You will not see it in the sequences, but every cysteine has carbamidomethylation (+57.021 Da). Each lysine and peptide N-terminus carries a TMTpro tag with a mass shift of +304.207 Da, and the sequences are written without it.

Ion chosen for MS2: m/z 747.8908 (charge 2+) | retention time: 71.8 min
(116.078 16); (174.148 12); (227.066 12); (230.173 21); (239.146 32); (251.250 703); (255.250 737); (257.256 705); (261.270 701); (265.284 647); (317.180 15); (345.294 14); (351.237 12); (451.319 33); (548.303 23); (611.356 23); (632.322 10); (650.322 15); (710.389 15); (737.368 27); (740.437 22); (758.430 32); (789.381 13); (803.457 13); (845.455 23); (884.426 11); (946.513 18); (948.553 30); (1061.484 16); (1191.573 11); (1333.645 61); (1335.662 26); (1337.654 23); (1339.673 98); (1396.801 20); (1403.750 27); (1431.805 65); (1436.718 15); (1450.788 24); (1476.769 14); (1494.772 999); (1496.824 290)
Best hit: EDTSFCK (confidence 90%)
Monoisotopic mass: 1493.7681 Da; Mass error: -0.7 ppm
Interpreted peaks: y1 at 451.32, y3 at 758.43, b4 at 737.37, y2 at 611.36, y4 at 845.46, y5 at 946.51, b3 at 650.32, b5 at 884.43, b3-H2O at 632.32

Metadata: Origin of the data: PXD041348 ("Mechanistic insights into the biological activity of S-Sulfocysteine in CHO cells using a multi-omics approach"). Biological source: Cricetulus griseus. Sample conditions: run type: fraction series; strain: CHO-K1 GS; material: cells; extract: tryptic peptides, high pH reversed-phase fraction; fraction: fraction 2. The digestion used trypsin. Instrument | timsTOF Pro.